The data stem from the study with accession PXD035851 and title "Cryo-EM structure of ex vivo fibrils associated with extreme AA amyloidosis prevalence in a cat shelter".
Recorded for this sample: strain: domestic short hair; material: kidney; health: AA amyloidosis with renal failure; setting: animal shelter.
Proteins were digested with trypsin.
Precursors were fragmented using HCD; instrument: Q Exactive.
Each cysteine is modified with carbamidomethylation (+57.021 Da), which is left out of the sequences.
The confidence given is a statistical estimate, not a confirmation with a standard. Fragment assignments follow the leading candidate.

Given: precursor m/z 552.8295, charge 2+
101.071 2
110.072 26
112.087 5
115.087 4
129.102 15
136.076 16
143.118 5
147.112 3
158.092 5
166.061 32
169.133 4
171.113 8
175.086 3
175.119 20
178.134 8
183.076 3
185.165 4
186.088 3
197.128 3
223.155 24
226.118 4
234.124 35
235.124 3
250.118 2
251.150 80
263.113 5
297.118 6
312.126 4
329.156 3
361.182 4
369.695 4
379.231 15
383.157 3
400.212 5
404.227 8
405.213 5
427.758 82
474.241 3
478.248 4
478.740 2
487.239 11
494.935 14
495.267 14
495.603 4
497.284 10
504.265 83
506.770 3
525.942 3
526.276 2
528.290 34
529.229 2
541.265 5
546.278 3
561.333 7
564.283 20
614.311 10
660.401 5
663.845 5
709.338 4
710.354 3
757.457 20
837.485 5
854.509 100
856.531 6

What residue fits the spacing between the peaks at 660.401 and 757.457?
gap=97.056; residue=proline (P); residue mass=97.053

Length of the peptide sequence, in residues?
It has 10 residues.

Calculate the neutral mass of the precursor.
The m/z less the proton mass (1.00728), all multiplied by 2, is 1103.644 Da.

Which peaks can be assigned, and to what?
175.119: y_1
561.333: y_5
660.401: y_6
757.457: y_7
379.231: y_7++
854.509: y_8
427.758: y_8++
251.150: b_2
158.092: y_1-NH3
837.485: y_8-NH3
223.155: a_2
169.133: internal-PV-CO
197.128: internal-PV
110.072: immonium H
112.087: immonium R-NH3

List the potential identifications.
LHPPVTVVSR 98%